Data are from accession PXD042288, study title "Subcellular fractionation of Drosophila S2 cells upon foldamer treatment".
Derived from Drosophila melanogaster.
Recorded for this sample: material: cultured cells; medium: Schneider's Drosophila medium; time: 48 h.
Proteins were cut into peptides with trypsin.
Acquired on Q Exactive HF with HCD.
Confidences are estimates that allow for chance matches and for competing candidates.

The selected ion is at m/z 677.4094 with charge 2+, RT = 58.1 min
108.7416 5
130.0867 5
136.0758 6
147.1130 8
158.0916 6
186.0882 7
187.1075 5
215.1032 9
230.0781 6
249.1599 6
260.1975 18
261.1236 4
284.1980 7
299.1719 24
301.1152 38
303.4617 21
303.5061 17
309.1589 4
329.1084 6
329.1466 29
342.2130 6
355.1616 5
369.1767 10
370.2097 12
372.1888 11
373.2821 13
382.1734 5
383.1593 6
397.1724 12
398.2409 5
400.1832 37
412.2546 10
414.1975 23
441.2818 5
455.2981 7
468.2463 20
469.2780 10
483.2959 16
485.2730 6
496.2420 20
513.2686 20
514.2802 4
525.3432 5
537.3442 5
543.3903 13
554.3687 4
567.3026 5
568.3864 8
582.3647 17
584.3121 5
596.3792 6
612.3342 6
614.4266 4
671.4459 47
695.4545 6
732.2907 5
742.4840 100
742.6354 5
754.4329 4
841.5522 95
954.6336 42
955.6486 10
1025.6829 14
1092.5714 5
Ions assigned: 147.1130 = y1 +K, 260.1975 = y2 +L, 373.2821 = y3 +I, 543.3903 = y5 +GL, 614.4266 = y6 +A, 671.4459 = y7 +G, 742.4840 = y8 +A, 841.5522 = y9 +V, 954.6336 = y10 +L, 1025.6829 = y11 +A, 215.1032 = b2 +VD, 329.1466 = b3 +N, 400.1832 = b4 +A, 513.2686 = b5 +L, 612.3342 = b6 +V, 130.0867 = y1-NH3, 382.1734 = b4-H2O, 383.1593 = b4-NH3, 496.2420 = b5-NH3, 187.1075 = a2, 372.1888 = a4, 485.2730 = a5, 158.0916 = NA-CO internal, 186.0882 = NA internal, 230.0781 = DN internal, 284.1980 = ALV internal, 299.1719 = NAL internal, 301.1152 = DNA internal, 398.2409 = NALV internal, 414.1975 = DNAL internal
Potential peptides:
* VDNALVAGAGLILK | 0.99
Modifications: none | Theoretical neutral mass: 1352.8028 Da | Matched intensity: 70% | Cleavages seen: 11 of 13 | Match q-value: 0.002